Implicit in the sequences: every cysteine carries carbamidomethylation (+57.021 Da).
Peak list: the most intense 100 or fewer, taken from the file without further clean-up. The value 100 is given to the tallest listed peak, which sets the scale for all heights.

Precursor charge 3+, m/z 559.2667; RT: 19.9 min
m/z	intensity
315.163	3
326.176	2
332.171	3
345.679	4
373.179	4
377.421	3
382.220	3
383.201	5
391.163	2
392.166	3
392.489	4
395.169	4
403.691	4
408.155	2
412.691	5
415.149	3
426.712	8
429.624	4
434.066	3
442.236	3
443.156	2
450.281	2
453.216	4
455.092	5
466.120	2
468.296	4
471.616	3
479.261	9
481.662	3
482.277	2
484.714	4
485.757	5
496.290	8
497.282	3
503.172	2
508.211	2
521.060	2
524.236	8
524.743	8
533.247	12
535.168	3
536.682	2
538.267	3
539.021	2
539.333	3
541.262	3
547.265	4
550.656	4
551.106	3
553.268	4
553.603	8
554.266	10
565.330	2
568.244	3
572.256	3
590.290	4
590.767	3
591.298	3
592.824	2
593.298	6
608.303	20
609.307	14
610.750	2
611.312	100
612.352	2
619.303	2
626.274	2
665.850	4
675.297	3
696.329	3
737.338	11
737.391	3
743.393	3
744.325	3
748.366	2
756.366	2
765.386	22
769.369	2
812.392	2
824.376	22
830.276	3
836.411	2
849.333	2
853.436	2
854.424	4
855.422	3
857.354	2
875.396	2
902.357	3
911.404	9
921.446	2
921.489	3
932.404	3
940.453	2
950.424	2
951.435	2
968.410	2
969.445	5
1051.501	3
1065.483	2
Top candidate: ERPIDPGSSEEAW(+3.99)AK (0.85)
Mods: oxidation to kynurenine on W13; Molecular formula: C71H110N20O27; Monoisotopic mass: 1674.7849 Da; Error: -4.0 ppm; Share of listed intensity explained: 62%; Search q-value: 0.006; Protein: Peptidoglycan-associated lipoprotein (pal, A0A0H3CC28); Protein's organism: Caulobacter vibrioides; Measured neutral mass: 1674.778 Da; Order not fixed by the main ion series: E1-P3, A12-K15
Marked peaks: 611.312 (b5), 765.386 (b7), 824.376 (y7), 608.303 (y5), 609.307 (y5+i), 533.247 (y10²⁺), 737.338 (y6), 911.404 (y8), 479.261 (y4), 524.743 (y10-H2O²⁺+i), 553.603 (prec-H2O³⁺+i), 496.290 (b4), 524.236 (y10-H2O²⁺), 426.712 (b8²⁺), 593.298 (b5-H2O), 383.201 (b3), 412.691 (y7²⁺), 345.679 (b6-H2O²⁺), 590.290 (y5-H2O), 553.268 (prec-H2O³⁺), 403.691 (y7-H2O²⁺), 484.714 (y9²⁺), 737.391 (a7), 590.767 (y11²⁺), 591.298 (y5-H2O+i), 950.424 (y9-H2O), 748.366 (b7-NH3), 951.435 (y9-H2O+i), 391.163 (internal EAW(+3.99)), 921.446 (b9-H2O), 1065.483 (y10), 626.274 (b12-NH3²⁺)

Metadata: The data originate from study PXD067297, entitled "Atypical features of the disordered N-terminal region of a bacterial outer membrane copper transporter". The analysed material came from Caulobacter vibrioides NA1000. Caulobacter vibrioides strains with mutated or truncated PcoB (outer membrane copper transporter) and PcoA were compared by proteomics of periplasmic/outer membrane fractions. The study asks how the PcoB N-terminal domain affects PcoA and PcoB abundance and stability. Sample conditions: strain: NA1000; medium: PYE. Digestion enzyme: trypsin. Run on timsTOF Pro.